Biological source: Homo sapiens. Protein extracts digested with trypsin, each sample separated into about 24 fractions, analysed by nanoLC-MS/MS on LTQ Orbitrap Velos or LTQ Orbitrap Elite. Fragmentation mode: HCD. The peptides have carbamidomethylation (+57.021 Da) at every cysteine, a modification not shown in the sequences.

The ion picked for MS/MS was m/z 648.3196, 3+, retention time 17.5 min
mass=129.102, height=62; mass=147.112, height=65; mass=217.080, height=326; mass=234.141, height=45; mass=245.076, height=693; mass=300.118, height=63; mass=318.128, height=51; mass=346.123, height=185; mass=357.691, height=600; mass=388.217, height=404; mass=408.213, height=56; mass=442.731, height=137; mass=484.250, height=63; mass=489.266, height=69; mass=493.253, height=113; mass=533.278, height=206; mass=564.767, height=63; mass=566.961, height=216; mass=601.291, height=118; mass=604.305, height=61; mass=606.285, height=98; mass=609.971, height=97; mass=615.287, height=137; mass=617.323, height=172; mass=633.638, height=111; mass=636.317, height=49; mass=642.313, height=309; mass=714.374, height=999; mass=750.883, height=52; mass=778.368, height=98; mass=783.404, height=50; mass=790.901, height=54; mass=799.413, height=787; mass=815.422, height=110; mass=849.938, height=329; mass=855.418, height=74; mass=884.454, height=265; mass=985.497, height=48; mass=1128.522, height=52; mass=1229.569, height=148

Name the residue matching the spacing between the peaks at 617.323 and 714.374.
Taking the difference yields 97.051, in agreement with proline (P), residue mass 97.053.

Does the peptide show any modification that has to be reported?
Modifications to report: none.

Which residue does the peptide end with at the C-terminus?
K (lysine).

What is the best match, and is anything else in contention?
DETPGRAKGSETPGATPGSK [99%]

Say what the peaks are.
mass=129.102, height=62 y1-H2O; mass=147.112, height=65 y1; mass=217.080, height=326 a2; mass=234.141, height=45 y2; mass=245.076, height=693 b2; mass=300.118, height=63 none; mass=318.128, height=51 a3; mass=346.123, height=185 b3; mass=357.691, height=600 y8^2+; mass=388.217, height=404 y4; mass=408.213, height=56 y9^2+; mass=442.731, height=137 none; mass=484.250, height=63 none; mass=489.266, height=69 y5; mass=493.253, height=113 none; mass=533.278, height=206 y17^3+; mass=564.767, height=63 b11^2+; mass=566.961, height=216 y18^3+; mass=601.291, height=118 none; mass=604.305, height=61 none; mass=606.285, height=98 b12-H2O^2+; mass=609.971, height=97 y19^3+; mass=615.287, height=137 b12^2+; mass=617.323, height=172 y7; mass=633.638, height=111 none; mass=636.317, height=49 none; mass=642.313, height=309 precursor-H2O^3+; mass=714.374, height=999 y8; mass=750.883, height=52 y16^2+; mass=778.368, height=98 b16^2+; mass=783.404, height=50 none; mass=790.901, height=54 y17-NH3^2+; mass=799.413, height=787 y17^2+; mass=815.422, height=110 y9; mass=849.938, height=329 y18^2+; mass=855.418, height=74 none; mass=884.454, height=265 none; mass=985.497, height=48 none; mass=1128.522, height=52 b11; mass=1229.569, height=148 b12